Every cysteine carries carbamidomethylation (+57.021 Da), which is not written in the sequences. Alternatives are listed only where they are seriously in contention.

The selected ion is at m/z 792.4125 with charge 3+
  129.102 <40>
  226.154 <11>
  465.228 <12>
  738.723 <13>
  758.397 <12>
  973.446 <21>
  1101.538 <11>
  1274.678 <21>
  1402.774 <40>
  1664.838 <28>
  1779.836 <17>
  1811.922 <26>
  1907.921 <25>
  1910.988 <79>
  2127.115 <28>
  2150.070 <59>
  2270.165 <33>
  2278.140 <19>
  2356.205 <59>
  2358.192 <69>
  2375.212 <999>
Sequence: PKNKKDAKSNYKMMFVKSSGS, near certain, 99%
Modifications: none | Molecular formula: C103H171N29O31S2 | Precursor mass error: +0.8 ppm | Matched intensity: 85% | Bonds covered: 9 of 20 | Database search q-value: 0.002 | Order taken from the database: N3-K4, D6-Y11, M13-F15, K17-G20
Peak annotations:
b(2)	226.154
y(5)	465.228
y(9)	973.446
y(10)	1101.538
b(11)	1274.678
b(12)	1402.774
y(16)	1779.836
b(15)	1811.922
y(17)	1907.921
b(16)	1910.988
y(19)	2150.070
b(20)	2270.165
y(20)	2278.140
p	2375.212

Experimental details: The sample: organism: Homo sapiens infected with Mycobacterium bovis BCG; strain: THP-1; material: macrophage-like cells (PMA-differentiated); treatment: infection with BCG-GFP; extract: HLA class I-bound peptides (W6/32 immunoprecipitation); fraction: pooled odd HPLC fractions. Digestion enzyme: none used. Data were collected on Orbitrap Fusion Lumos.